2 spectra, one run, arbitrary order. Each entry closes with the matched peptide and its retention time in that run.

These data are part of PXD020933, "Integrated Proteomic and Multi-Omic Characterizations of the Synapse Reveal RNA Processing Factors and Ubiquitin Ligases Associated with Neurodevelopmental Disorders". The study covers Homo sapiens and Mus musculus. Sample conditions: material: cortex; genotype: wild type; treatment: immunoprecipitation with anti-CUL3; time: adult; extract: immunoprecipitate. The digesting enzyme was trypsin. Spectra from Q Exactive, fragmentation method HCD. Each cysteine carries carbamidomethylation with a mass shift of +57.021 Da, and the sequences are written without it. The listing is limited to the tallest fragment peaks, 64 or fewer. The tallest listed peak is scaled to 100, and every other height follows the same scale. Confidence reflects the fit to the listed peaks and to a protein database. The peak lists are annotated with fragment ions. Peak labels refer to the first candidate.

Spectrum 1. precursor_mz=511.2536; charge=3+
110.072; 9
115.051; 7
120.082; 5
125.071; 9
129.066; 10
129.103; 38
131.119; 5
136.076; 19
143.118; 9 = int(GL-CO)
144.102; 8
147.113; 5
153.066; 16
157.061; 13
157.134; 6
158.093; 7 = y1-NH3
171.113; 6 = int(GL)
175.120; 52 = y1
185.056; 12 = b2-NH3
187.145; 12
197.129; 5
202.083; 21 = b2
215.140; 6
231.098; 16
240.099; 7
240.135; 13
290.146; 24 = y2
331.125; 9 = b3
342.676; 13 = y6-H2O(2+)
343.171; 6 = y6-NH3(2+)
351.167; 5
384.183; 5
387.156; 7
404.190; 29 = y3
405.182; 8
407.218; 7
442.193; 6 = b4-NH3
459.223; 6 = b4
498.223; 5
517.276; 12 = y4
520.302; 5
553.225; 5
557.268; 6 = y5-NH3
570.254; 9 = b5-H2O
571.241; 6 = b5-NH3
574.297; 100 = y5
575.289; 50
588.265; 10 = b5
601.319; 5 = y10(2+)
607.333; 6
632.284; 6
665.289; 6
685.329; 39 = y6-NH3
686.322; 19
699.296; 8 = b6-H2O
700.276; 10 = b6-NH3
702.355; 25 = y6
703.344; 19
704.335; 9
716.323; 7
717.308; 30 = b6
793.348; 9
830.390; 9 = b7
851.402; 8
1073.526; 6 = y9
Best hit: SNEKEQ[Deamidated]LQGLNDR
Conf.: 0.98
Recorded at 34.1 min

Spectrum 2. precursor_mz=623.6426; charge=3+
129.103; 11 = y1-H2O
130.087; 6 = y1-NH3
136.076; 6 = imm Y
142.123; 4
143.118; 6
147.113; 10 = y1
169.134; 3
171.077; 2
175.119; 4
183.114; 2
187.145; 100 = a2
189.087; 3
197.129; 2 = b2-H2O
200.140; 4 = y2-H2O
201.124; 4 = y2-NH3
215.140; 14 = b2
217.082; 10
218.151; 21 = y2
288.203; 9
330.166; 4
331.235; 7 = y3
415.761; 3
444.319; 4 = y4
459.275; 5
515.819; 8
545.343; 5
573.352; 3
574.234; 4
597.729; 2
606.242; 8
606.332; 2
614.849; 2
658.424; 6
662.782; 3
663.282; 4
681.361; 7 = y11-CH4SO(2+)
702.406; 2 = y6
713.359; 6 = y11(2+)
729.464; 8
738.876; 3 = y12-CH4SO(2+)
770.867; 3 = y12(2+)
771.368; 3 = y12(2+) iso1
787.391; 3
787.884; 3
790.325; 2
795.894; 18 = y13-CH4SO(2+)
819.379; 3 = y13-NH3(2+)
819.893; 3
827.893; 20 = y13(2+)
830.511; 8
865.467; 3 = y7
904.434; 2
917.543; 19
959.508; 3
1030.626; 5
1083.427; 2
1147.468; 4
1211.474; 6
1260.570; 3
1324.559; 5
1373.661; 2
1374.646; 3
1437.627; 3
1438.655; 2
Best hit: TLNDM[Oxidation]RQEYEQ[Deamidated]LIAK
Conf.: 0.98
Recorded at 60.4 min